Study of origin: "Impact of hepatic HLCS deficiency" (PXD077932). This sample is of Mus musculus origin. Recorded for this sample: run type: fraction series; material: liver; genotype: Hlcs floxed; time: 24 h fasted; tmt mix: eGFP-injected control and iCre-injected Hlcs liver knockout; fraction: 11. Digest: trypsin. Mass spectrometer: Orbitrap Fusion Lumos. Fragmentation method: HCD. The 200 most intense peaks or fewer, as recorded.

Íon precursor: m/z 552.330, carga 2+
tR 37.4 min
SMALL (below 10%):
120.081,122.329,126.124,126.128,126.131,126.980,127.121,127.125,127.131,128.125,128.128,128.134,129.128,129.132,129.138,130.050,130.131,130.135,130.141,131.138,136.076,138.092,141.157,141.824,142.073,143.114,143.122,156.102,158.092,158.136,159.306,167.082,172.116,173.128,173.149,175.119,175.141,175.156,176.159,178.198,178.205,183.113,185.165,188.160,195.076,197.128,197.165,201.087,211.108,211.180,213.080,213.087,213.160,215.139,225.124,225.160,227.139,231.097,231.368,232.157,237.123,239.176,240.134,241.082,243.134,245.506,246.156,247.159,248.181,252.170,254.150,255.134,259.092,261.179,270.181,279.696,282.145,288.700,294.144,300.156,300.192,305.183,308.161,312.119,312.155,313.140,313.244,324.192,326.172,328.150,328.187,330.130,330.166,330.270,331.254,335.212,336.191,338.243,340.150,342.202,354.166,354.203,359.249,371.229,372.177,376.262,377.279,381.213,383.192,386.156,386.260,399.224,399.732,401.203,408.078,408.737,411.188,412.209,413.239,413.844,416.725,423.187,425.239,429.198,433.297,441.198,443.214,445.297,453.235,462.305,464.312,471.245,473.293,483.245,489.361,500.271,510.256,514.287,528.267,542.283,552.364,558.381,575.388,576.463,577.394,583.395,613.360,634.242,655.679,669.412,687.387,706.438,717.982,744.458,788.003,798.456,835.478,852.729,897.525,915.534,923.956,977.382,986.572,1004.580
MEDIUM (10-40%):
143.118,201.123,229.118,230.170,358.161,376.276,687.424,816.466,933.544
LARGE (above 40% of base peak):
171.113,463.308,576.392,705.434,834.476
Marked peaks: tag reporter 126.124, tag reporter 126.128, tag reporter 126.131, tag reporter 127.121, tag reporter 127.125, tag reporter 127.131, tag reporter 128.125, tag reporter 128.128, tag reporter 128.134, tag reporter 129.128, tag reporter 129.132, tag reporter 129.138, tag reporter 130.131, tag reporter 130.135, tag reporter 130.141, tag reporter 131.138, a2 143.118, b2 171.113, b2 13C 172.116, int. LS-28 173.128, int. LS-18 183.113, int. LS 201.123, int. VE-18 211.108, int. EL-28 215.139, int. EL-18 225.124, int. VE 229.118, whole tag 230.170, int. EE-28 231.097, int. EE-18 241.082, int. EL 243.134, b3-18 252.170, int. EE 259.092, b3 270.181, int. AVE-18 282.145, int. AVE 300.156, int. ELS-18 312.155, int. ELS 330.166, int. VEE-18 340.150, int. EEL-18 354.166, int. VEE 358.161, y1-17 359.249, a4 371.229, int. EEL 372.177, y1 376.276, y1 13C 377.279, b4-18 381.213, b4 399.224, y5-18^2+ 408.737, int. AVEE 429.198, y2-18 445.297, y2 463.308, y2 13C 464.312, int. VEEL 471.245, a5 500.271, b5-18 510.256, b5 528.267, y3-18 558.381, y3 576.392, y3 13C 577.394, y4-18 687.424, y4 705.434, y4 13C 706.438, y5-18 816.466, y5 834.476, y5 13C 835.478, y6-18 915.534, y6 933.544, y7-18 986.572, y7 1004.580
Top hit: VAVEELSK[+229.1629]
Estimated probability: 0.99
Modifications: a TMT 6/10/11-plex tag on K8; Calculated mass: 1102.6437 Da; Bond coverage: 7 of 7; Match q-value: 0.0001; Protein: Ribosyldihydronicotinamide dehydrogenase [quinone] (Nqo2, Q9JI75); Organism: Mus musculus